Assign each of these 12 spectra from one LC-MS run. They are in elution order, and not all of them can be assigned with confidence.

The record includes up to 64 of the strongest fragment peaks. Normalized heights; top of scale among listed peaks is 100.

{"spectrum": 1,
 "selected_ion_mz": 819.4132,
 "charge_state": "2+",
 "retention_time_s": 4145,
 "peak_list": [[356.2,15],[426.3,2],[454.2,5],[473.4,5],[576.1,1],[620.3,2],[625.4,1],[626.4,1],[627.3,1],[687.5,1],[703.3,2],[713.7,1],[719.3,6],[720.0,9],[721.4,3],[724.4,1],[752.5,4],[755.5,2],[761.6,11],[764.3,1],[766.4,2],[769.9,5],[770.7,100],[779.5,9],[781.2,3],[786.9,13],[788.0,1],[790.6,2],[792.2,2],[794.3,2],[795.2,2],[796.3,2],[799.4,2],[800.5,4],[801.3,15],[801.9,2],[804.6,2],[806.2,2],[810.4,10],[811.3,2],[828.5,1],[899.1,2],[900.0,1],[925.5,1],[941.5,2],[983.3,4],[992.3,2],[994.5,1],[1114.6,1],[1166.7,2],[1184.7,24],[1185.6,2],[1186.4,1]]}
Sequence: (+229.16)-GS(+79.97)PSTVSSSYK(+229.16)
Match confidence: very high, 99%
Molecular formula: C62[13C]8H115N14[15N]2O26P
Intensity explained: 54%
Protein's organism: Mus musculus
What each peak is: 770.7 [precursor-H3PO4^2+], 1184.7 [y_9], 356.2 [b_2-H3PO4], 810.4 [precursor-H2O^2+], 454.2 [b_2], 800.5 [y_5], 721.4 [b_5-H2O], 1185.6 [y_9 iso1]

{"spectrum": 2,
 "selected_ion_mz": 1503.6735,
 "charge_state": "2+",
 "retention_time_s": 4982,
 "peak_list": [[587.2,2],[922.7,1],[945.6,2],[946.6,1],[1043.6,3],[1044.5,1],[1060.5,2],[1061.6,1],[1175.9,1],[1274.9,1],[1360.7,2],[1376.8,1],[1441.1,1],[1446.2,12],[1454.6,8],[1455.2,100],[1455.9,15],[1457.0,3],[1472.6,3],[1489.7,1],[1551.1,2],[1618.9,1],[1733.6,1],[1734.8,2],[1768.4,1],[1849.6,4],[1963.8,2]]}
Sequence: (+229.16)-K(+229.16)GAEEEEEEEDDDS(+79.97)EEEIK(+229.16)
Match confidence: high, 90%
Molecular formula: C112[13C]12H196N24[15N]3O56P
Intensity explained: 13%
Protein's organism: Mus musculus
What each peak is: 1454.6 [precursor-H3PO4^2+], 1472.6 [b_9-NH3], 1043.6 [y_6], 1360.7 [b_8], 1963.8 [b_13], 1060.5 [y_7-H3PO4], 1044.5 [y_6 iso1], 1489.7 [b_9]

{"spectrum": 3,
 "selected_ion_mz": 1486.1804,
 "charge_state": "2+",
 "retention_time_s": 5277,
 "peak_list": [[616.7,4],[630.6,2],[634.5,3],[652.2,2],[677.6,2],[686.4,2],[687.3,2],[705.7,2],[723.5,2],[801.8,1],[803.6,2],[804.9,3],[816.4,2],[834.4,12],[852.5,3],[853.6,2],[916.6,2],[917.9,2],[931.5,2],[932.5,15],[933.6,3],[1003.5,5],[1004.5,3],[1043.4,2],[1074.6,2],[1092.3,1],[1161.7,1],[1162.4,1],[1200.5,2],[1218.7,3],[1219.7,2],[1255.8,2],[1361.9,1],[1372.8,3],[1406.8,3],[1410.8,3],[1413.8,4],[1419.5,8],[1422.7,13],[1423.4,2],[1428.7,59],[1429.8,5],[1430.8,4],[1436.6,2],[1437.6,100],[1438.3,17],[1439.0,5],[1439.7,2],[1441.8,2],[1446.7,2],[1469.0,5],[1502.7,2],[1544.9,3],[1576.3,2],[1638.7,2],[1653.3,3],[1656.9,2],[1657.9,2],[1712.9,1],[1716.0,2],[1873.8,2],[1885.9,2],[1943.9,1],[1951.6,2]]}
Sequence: (+229.16)-TS(+79.97)SFAEPGGGGGGGGGGPGGSASGPGGTGGGK(+229.16)
Match confidence: low, 45%
Alternatives: (+229.16)-TSS(+79.97)FAEPGGGGGGGGGGPGGSASGPGGTGGGK(+229.16) (low, 45%); (+229.16)-T(+79.97)SSFAEPGGGGGGGGGGPGGSASGPGGTGGGK(+229.16) (very low, 10%)
The peaks do not settle the modification site.
Protein's organism: Mus musculus
What each peak is, taking the likeliest candidate: 1437.6 [precursor-H3PO4^2+], 1428.7 [b_14], 932.5 [b_6], 834.4 [b_6-H3PO4], 1003.5 [y_10], 933.6 [b_6 iso1], 1004.5 [y_10 iso1], 1218.7 [y_13], 634.5 [b_4-H3PO4], 1372.8 [y_15], 1219.7 [y_13 iso1], 1074.6 [y_11], 916.6 [y_9], 931.5 [b_7-H3PO4], 1161.7 [y_12], 1712.9 [b_20-H3PO4]

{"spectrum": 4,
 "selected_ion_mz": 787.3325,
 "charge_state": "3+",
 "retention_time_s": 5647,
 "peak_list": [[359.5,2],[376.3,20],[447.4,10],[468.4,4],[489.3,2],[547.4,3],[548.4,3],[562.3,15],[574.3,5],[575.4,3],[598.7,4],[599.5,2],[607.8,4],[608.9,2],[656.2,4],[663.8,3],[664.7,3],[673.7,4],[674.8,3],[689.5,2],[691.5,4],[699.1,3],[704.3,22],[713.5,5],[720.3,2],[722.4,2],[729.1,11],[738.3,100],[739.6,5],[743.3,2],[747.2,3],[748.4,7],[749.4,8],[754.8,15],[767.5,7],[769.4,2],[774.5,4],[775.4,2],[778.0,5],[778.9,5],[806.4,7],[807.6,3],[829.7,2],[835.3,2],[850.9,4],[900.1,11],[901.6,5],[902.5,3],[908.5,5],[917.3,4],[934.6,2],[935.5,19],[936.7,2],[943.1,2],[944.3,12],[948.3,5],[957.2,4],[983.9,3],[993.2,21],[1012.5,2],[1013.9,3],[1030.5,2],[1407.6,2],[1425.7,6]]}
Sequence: (+229.16)-ES(+79.97)SDSTNT(+79.97)TIEDEDAK(+229.16)
Match confidence: very low, 25%
Alternatives: (+229.16)-ES(+79.97)SDS(+79.97)TNTTIEDEDAK(+229.16) (very low, 15%); (+229.16)-ES(+79.97)S(+79.97)DSTNTTIEDEDAK(+229.16) (very low, 10%); (+229.16)-ESSDS(+79.97)TNT(+79.97)TIEDEDAK(+229.16) (very low, 10%)
The peaks do not settle the modification site.
What each peak is, taking the likeliest candidate: 704.3 [b_10-H2O^2+], 993.2 [b_15^2+], 376.3 [y_1], 935.5 [y_6], 562.3 [y_3], 754.8 [precursor-H3PO4^3+], 944.3 [b_15-H3PO4^2+], 729.1 [b_11-H3PO4^2+], 900.1 [b_13^2+], 447.4 [y_2], 806.4 [y_5], 1425.7 [b_10], 908.5 [b_14-H3PO4^2+], 948.3 [b_14-H2O^2+], 713.5 [b_10^2+], 607.8 [b_9-H3PO4^2+], 850.9 [b_13-H3PO4^2+], 691.5 [y_4], 807.6 [y_5 iso1], 983.9 [b_15-H2O^2+], 936.7 [y_6 iso1], 1407.6 [b_10-H2O], 1030.5 [b_7]

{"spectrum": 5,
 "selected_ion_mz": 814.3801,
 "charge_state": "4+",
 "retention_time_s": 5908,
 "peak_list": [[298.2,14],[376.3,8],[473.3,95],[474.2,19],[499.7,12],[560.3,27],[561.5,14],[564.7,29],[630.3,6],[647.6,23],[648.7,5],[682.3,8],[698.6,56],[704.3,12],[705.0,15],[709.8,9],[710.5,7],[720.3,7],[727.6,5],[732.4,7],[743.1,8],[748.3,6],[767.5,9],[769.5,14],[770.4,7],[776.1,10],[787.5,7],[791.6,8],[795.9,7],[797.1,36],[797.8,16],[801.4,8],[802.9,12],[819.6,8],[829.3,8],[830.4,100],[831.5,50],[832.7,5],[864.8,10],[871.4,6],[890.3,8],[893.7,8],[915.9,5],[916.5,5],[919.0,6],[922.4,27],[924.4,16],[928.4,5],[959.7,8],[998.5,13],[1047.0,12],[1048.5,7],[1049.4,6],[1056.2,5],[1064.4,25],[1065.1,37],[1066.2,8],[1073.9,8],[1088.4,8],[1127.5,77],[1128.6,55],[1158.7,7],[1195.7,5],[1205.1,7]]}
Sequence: (+229.16)-EAAEAEPAEPSS(+79.97)PAAEAEGASASSTSSPK(+229.16)
Match confidence: low, 60%
Alternatives: (+229.16)-EAAEAEPAEPS(+79.97)SPAAEAEGASASSTSSPK(+229.16) (very low, 10%); (+229.16)-EAAEAEPAEPSSPAAEAEGAS(+79.97)ASSTSSPK(+229.16) (very low, 10%)
The peaks do not settle the modification site.
Protein's organism: Mus musculus
What each peak is, taking the likeliest candidate: 830.4 [b_6], 473.3 [y_2], 1127.5 [b_9], 1128.6 [b_9 iso1], 831.5 [b_6 iso1], 560.3 [y_3], 922.4 [y_7], 1064.4 [y_20^2+], 474.2 [y_2 iso1], 924.4 [b_16^2+], 705.0 [y_13^2+], 769.5 [y_14^2+], 998.5 [b_8], 499.7 [b_8^2+], 376.3 [y_1], 959.7 [b_17^2+], 1205.1 [b_24-H3PO4^2+], 748.3 [y_5]

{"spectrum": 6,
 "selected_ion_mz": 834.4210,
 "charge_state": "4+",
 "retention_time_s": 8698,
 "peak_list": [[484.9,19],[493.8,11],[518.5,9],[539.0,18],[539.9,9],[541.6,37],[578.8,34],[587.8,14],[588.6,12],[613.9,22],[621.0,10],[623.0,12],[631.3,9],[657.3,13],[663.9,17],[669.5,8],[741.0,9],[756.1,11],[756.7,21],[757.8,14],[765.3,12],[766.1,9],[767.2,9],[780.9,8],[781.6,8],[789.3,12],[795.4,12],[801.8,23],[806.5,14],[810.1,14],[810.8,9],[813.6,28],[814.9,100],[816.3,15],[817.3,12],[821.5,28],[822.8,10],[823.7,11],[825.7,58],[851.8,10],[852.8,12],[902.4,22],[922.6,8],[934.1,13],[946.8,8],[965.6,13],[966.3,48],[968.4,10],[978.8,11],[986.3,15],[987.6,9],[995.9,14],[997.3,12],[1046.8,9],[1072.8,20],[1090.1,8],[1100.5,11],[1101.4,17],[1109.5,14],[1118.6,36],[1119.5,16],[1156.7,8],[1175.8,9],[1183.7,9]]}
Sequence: (+229.16)-NLEAVETLGSTSTIC(+57.02)S(+79.97)DK(+229.16)TGTLTQNR
Match confidence: very low, 30%
Alternatives: (+229.16)-NLEAVETLGSTSTIC(+57.02)SDK(+229.16)T(+79.97)GTLTQNR (very low, 30%); (+229.16)-NLEAVETLGSTSTIC(+57.02)SDK(+229.16)TGT(+79.97)LTQNR (very low, 30%)
The peaks do not settle the modification site.
What each peak is, taking the likeliest candidate: 1118.6 [y_18^2+], 578.8 [b_9^2+], 995.9 [y_15^2+ or b_17-H3PO4^2+], 810.1 [precursor-H3PO4^4+], 657.3 [b_4], 789.3 [y_7], 823.7 [b_14^2+], 767.2 [b_13^2+], 631.3 [y_5], 518.5 [y_4], 1046.8 [y_16^2+], 1156.7 [b_9], 1090.1 [y_17^2+]

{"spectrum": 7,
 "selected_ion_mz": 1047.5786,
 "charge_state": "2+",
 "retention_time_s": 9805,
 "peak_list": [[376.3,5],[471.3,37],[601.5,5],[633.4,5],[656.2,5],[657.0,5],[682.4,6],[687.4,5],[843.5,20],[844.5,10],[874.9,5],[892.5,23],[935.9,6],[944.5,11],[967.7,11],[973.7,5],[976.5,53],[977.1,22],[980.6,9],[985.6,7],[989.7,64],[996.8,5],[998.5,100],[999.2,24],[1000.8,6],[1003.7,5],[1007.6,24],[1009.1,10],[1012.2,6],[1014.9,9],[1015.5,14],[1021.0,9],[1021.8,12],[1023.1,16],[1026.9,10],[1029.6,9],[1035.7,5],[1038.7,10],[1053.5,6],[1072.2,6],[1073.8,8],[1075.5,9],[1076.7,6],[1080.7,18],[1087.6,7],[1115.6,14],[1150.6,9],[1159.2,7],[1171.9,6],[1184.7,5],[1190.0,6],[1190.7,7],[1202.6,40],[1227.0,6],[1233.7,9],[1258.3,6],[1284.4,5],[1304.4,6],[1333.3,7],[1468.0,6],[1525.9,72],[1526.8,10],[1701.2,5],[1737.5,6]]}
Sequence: (+229.16)-ATS(+79.97)PLIEETPIGSIK(+229.16)
Match confidence: high, 90%
Alternatives: (+229.16)-AT(+79.97)SPLIEETPIGSIK(+229.16) (very low, 10%)
The peaks do not settle the modification site.
Molecular formula: C85[13C]8H159N18[15N]2O31P
Intensity explained: 42%
Protein's organism: Mus musculus
What each peak is, taking the likeliest candidate: 998.5 [precursor-H3PO4^2+], 1525.9 [y_12], 1202.6 [y_9], 471.3 [b_3-H3PO4 or y_2-H2O], 892.5 [b_6], 843.5 [y_6], 944.5 [y_7], 1526.8 [y_12 iso1], 1038.7 [precursor-H2O^2+], 844.5 [y_6 iso1], 1150.6 [b_8], 1233.7 [b_9-H2O], 1073.8 [y_8], 376.3 [y_1], 1184.7 [y_9-H2O], 633.4 [y_4]

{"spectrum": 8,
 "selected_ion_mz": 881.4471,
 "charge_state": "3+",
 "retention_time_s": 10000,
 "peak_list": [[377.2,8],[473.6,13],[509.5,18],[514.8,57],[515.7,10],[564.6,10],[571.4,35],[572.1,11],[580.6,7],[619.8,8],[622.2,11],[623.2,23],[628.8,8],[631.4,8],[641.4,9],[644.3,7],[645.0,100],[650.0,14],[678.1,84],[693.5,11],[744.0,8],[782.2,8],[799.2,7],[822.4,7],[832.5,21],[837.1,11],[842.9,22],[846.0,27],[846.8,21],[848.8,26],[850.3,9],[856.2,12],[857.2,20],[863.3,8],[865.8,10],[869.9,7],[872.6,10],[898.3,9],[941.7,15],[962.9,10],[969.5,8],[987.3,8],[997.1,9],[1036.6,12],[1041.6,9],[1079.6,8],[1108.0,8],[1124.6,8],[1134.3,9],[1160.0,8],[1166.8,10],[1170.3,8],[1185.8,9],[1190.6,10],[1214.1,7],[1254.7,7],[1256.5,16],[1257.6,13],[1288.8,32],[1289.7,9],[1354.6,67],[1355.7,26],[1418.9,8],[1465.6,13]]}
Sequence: (+229.16)-AAHLPLLTIEPPSDSS(+79.97)VDLSDR
Match confidence: low, 50%
Alternatives: (+229.16)-AAHLPLLTIEPPSDS(+79.97)SVDLSDR (very low, 30%); (+229.16)-AAHLPLLTIEPPSDSSVDLS(+79.97)DR (very low, 15%)
The peaks do not settle the modification site.
Protein's organism: Mus musculus
What each peak is, taking the likeliest candidate: 645.0 [b_10^2+], 678.1 [y_12^2+], 1354.6 [y_12], 1288.8 [b_10], 1355.7 [y_12 iso1], 842.9 [b_14^2+], 832.5 [b_6], 857.2 [y_16-H3PO4^2+], 509.5 [b_3], 473.6 [b_7^2+], 622.2 [b_4], 693.5 [b_11^2+ or y_13-H3PO4^2+], 962.9 [y_17^2+], 1185.8 [b_21-H3PO4^2+], 1289.7 [b_10 iso1], 377.2 [y_3], 1124.6 [b_19-H2O^2+], 1160.0 [b_9], 799.2 [y_14^2+]

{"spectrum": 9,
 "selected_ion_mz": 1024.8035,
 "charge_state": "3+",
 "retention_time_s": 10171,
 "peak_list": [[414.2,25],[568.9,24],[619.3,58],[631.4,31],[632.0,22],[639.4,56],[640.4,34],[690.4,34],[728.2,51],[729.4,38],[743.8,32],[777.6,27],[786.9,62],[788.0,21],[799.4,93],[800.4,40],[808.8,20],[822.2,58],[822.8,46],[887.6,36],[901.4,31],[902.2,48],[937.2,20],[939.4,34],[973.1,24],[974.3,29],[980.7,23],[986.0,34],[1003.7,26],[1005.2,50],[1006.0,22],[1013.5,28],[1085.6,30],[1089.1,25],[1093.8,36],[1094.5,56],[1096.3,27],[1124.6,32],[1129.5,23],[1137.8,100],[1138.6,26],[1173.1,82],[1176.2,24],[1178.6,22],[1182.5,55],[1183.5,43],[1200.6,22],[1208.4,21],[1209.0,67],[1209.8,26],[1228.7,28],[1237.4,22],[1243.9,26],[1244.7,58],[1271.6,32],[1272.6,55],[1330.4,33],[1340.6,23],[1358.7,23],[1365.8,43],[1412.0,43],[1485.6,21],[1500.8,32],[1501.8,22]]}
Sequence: (+42.01)-AASAAATAAASAATAASAASGS(+79.97)PGSGEGSAGGEK(+229.16)
Match confidence: high, 85%
Alternatives: (+42.01)-AASAAATAAASAATAASAAS(+79.97)GSPGSGEGSAGGEK(+229.16) (very low, 10%)
The peaks do not settle the modification site.
Molecular formula: C117[13C]4H200N36[15N]O54P
Intensity explained: 49%
Protein's organism: Mus musculus
What each peak is, taking the likeliest candidate: 1137.8 [y_24^2+], 799.4 [b_10], 1173.1 [y_25^2+], 1209.0 [y_26^2+], 786.9 [y_15^2+], 619.3 [y_4], 1094.5 [y_23^2+], 728.2 [b_9], 822.8 [b_21^2+], 1365.8 [y_30^2+], 800.4 [b_10 iso1], 690.4 [y_5], 939.4 [b_12-H2O], 1330.4 [y_29^2+], 1271.6 [b_16], 1500.8 [b_19], 631.4 [y_12^2+], 901.4 [y_18^2+], 974.3 [y_21-H3PO4^2+ or b_24-H2O^2+], 777.6 [y_6], 414.2 [b_5], 1129.5 [b_14], 1358.7 [b_17], 1200.6 [b_15], 1178.6 [b_30-H3PO4^2+], 1501.8 [b_19 iso1], 1485.6 [y_14], 937.2 [y_19^2+]

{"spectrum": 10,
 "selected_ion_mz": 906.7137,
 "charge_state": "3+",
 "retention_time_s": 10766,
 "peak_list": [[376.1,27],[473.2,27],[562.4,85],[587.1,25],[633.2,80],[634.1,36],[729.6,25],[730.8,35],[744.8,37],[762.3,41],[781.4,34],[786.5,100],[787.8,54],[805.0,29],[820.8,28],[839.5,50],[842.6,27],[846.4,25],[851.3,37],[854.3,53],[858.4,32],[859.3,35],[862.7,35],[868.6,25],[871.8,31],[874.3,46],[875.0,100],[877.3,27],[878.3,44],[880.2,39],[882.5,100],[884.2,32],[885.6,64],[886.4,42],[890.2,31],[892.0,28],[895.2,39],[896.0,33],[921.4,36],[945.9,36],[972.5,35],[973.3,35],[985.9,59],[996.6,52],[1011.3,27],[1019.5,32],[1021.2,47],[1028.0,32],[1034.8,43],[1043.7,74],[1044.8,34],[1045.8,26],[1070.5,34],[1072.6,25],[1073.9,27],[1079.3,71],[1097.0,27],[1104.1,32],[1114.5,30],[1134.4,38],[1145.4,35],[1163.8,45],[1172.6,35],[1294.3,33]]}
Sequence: (+229.16)-DNLTLWTS(+79.97)DTQGDEAEAGEGGEN
Match confidence: low, 50%
Alternatives: (+229.16)-DNLTLWTSDT(+79.97)QGDEAEAGEGGEN (very low, 20%); (+229.16)-DNLTLWT(+79.97)SDTQGDEAEAGEGGEN (very low, 15%)
The peaks do not settle the modification site.
Protein's organism: Mus musculus
What each peak is, taking the likeliest candidate: 786.5 [b_5], 562.4 [y_6], 633.2 [y_7], 1043.7 [b_16^2+], 1079.3 [b_17^2+], 874.3 [precursor-H3PO4^3+], 762.3 [y_8], 1134.4 [y_12], 634.1 [y_7 iso1], 972.5 [b_6], 376.1 [y_4]

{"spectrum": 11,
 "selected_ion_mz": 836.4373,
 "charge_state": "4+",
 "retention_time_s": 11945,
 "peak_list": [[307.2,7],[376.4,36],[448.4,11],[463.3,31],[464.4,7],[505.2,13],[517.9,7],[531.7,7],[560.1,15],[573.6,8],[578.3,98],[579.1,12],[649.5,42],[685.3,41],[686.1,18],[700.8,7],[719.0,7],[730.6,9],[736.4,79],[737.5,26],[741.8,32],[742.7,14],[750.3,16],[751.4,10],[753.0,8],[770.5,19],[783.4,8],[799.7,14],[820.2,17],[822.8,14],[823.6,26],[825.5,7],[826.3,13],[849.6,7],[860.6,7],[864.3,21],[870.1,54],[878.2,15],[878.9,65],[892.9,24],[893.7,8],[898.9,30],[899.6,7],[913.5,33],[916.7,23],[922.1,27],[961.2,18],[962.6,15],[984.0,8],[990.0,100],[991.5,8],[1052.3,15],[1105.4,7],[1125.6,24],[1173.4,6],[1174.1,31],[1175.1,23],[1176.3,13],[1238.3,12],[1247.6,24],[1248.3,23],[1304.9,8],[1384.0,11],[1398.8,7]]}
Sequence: (+229.16)-VLSPLRS(+79.97)PPLLGSESPYEDFLSADSK(+229.16)
Match confidence: moderate, 65%
Alternatives: (+229.16)-VLS(+79.97)PLRSPPLLGSESPYEDFLSADSK(+229.16) (very low, 30%)
The peaks do not settle the modification site.
Protein's organism: Mus musculus
What each peak is, taking the likeliest candidate: 578.3 [y_3], 736.4 [y_5], 878.9 [b_14^2+], 649.5 [y_4], 685.3 [b_10^2+], 376.4 [y_1], 741.8 [b_11^2+], 1174.1 [b_19^2+], 463.3 [y_2], 737.5 [y_5 iso1], 1247.6 [b_20^2+], 1125.6 [b_19-H3PO4^2+], 770.5 [b_12^2+], 1052.3 [b_17^2+], 448.4 [b_6^2+], 1398.8 [y_23-H2O^2+], 849.6 [y_6], 464.4 [y_2 iso1]

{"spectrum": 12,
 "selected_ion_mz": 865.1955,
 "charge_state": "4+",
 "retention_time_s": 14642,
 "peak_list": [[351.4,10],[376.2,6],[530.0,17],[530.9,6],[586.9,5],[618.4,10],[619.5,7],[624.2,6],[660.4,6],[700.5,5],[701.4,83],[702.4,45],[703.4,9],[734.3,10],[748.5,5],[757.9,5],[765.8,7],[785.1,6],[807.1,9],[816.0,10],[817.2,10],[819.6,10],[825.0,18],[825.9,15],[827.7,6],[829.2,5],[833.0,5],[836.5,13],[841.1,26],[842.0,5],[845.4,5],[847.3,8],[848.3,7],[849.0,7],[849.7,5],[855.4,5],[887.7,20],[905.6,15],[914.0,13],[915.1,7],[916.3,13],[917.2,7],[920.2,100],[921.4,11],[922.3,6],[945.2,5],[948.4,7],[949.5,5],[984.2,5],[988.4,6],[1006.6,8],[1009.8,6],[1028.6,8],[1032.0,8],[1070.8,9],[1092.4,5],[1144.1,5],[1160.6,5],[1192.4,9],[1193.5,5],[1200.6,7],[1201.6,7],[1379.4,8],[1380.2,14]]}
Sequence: (+229.16)-NIDQSEFEGFS(+79.97)FVNSEFLK(+229.16)PEVK(+229.16)
Match confidence: moderate, 80%
Alternatives: (+229.16)-NIDQSEFEGFSFVNS(+79.97)EFLK(+229.16)PEVK(+229.16) (very low, 5%)
The peaks do not settle the modification site.
Protein's organism: Mus musculus
What each peak is, taking the likeliest candidate: 920.2 [y_19^3+], 701.4 [y_4], 702.4 [y_4 iso1], 825.0 [y_10^2+], 530.0 [y_5^2+], 905.6 [b_13^2+], 1380.2 [y_19^2+], 916.3 [b_6], 351.4 [y_4^2+], 1192.4 [b_8], 807.1 [b_12-H3PO4^2+], 1070.8 [b_16^2+], 917.2 [b_6 iso1], 1200.6 [b_18^2+], 376.2 [y_1], 1144.1 [b_17^2+], 1193.5 [b_8 iso1]

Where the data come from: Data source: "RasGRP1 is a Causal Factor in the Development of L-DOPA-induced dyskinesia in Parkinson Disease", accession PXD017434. The sample material stems from Mus musculus. Proteolytic enzyme: trypsin. Recorded with CID fragmentation (instrument: Orbitrap Fusion). Fragments were measured at unit resolution, so match them within 0.5 m/z.